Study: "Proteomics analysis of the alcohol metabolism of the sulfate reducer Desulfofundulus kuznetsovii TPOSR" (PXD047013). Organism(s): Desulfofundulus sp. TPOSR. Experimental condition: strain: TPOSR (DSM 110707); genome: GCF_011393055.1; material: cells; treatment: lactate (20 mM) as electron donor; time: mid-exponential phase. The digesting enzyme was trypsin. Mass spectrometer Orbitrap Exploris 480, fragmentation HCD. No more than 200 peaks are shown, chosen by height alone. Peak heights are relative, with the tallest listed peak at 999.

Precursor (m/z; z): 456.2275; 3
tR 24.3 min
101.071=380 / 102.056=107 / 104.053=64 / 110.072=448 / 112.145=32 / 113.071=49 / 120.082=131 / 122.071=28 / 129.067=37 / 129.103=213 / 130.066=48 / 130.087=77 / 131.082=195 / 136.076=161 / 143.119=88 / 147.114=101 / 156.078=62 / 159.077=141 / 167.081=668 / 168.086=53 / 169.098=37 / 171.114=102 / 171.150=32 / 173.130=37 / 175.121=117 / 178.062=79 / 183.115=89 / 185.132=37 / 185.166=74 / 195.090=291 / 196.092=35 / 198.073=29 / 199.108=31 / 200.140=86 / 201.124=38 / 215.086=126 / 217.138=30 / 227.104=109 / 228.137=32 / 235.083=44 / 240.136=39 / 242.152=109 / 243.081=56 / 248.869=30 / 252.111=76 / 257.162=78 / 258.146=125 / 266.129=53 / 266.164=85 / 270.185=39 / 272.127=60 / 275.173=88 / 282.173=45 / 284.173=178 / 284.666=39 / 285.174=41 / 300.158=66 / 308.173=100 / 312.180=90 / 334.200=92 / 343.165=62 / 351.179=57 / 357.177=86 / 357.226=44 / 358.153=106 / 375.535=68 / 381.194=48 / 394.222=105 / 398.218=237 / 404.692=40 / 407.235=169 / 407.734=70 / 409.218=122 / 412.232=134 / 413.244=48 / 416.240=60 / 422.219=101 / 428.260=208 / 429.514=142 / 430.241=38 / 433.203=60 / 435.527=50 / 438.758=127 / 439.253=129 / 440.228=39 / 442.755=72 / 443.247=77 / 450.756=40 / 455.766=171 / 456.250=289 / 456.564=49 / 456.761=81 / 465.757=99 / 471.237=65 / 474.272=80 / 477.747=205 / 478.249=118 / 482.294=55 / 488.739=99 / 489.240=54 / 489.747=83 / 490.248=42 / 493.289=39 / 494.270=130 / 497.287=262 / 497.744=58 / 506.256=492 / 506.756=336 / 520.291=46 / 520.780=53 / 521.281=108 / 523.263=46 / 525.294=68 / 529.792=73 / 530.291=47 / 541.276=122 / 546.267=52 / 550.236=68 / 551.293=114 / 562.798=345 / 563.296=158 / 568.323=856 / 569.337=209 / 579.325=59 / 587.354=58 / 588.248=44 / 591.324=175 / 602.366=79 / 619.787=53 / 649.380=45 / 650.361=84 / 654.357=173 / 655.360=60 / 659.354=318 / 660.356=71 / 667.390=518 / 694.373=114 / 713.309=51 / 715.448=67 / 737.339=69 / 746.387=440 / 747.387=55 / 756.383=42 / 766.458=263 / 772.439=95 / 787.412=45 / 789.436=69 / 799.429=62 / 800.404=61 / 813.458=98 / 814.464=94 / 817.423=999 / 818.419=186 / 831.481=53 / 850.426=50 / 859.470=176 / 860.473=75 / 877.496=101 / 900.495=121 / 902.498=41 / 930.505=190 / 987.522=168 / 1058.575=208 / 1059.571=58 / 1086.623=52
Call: (pyro)-QMLGHYLEHQK
Conf.: firm, 99%
Chemical formula: C61H91N17O17S | Explained intensity: 32% | Bond coverage: 9 of 10 | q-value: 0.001 | Protein match: DNA gyrase subunit A (gyrA, A0A1M6D0Y0) | Location: 349-359 | Observed mass: 1365.661 Da
Annotated peaks:
147.114	y1
275.173	y2
412.232	y3
541.276	y4
654.357	y5
817.423	y6
409.218	y6²⁺
477.747	y7²⁺
506.256	y8²⁺
562.798	y9²⁺
375.535	y9³⁺
243.081	b2
713.309	b6
129.103	y1-H2O
130.087	y1-NH3
257.162	y2-H2O
258.146	y2-NH3
394.222	y3-H2O
523.263	y4-H2O
800.404	y6-NH3
497.744	y8-NH3²⁺
404.692	b7-H2O²⁺
215.086	a2
308.173	int(LGH)
358.153	int(GHY)
471.237	int(LGHY)
101.071	imm Q
102.056	imm E
104.053	imm M
110.072	imm H
136.076	imm Y
478.249	y7²⁺+i
506.756	y8²⁺+i
563.296	y9²⁺+i
655.360	y5+i
818.419	y6+i
Another precursor seems to contribute: ASLRYPEIQVVAVNHK/4 at m/z 456.76, with b2 159.077, y2 284.173, y3 398.218, b4 428.260, y4 497.287, y5 568.323, b5 591.324, y6 667.390, y7 766.458, b8 930.505, b9 1058.575